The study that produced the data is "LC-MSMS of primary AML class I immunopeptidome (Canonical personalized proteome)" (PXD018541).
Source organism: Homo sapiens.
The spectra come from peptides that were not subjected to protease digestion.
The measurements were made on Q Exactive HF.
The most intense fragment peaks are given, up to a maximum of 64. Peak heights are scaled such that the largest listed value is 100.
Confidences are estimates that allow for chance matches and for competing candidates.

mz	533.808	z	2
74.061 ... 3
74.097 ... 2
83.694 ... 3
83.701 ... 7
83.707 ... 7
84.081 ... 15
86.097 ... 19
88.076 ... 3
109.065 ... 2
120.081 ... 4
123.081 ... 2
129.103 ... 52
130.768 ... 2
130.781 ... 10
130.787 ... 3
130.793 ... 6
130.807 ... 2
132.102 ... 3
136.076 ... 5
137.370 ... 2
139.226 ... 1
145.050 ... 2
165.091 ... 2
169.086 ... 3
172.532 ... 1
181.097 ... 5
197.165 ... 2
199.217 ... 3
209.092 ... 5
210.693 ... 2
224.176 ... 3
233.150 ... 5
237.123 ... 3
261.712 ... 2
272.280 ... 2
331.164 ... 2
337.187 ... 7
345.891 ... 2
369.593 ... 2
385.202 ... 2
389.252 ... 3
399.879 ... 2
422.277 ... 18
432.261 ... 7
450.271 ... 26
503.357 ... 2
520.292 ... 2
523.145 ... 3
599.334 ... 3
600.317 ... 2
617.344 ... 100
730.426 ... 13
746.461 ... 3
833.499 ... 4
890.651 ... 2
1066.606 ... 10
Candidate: (-17.03)-QPKLPMRTL
Probability correct: 0.99
Mods: cyclisation to pyroglutamate on the N-terminus; Calculated mass: 1065.6005 Da; Share of listed intensity explained: 61%; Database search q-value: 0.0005; Protein's organism: Homo sapiens; Order not fixed by the main ion series: Q1-P2
Fragment ions: 132.102 y1, 233.150 y2, 389.252 y3, 520.292 y4, 617.344 y5, 730.426 y6, 209.092 b2, 337.187 b3, 450.271 b4, 599.334 y5-H2O, 600.317 y5-NH3, 432.261 b4-H2O, 181.097 a2, 422.277 a4, 1066.606 precursor, 385.202 PMR internal, 74.061 immonium T, 84.081 immonium K-NH3, 86.097 immonium L/I